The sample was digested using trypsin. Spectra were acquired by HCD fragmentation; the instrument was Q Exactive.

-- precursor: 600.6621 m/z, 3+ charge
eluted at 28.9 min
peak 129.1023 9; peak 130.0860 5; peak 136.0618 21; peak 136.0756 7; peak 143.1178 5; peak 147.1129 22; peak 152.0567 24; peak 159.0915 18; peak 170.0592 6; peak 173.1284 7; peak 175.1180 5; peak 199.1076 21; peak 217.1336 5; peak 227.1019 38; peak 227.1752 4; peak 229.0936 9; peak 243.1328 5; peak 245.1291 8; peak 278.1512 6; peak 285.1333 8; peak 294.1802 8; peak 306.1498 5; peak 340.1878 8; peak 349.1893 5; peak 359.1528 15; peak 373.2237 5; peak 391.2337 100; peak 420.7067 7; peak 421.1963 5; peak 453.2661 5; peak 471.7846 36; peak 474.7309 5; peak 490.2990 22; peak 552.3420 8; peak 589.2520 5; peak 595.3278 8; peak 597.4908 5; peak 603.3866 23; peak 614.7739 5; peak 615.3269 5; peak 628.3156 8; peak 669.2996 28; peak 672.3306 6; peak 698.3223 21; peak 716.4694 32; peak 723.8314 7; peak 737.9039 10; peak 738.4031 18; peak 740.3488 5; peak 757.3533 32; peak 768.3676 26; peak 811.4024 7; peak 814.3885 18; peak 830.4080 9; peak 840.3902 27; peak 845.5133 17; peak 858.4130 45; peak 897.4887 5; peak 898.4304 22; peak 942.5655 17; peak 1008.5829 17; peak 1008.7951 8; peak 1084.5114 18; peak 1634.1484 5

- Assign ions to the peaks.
  129.1023 y1-18 | 130.0860 y1-17 | 147.1129 y1 | 159.0915 immonium W | 199.1076 TP internal | 217.1336 PF-28 internal | 227.1019 PE internal | 227.1752 LI internal | 243.1328 EL internal | 245.1291 PF internal | 294.1802 y2 | 306.1498 b5-17^2+ | 340.1878 PEL internal | 373.2237 y3-18 | 391.2337 y3 | 420.7067 b7-18^2+ | 421.1963 b7-17^2+ | 471.7846 y8^2+ | 490.2990 y4 | 552.3420 PELIV internal | 603.3866 y5 | 628.3156 b5 | 716.4694 y6 | 740.3488 b6-17 | 757.3533 b6 | 840.3902 b7-18 | 845.5133 y7 | 858.4130 b7 | 942.5655 y8 | 1084.5114 b9

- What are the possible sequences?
  WGRLDETPELIVPFK (99%)
Likely co-fragmented peptide: HFPTGEVMSIYDAAMK (3+), giving 278.1512 y2 | 285.1333 b2 | 349.1893 y3 | 669.2996 b6 | 698.3223 y6 | 768.3676 b7 | 811.4024 y7 | 898.4304 y8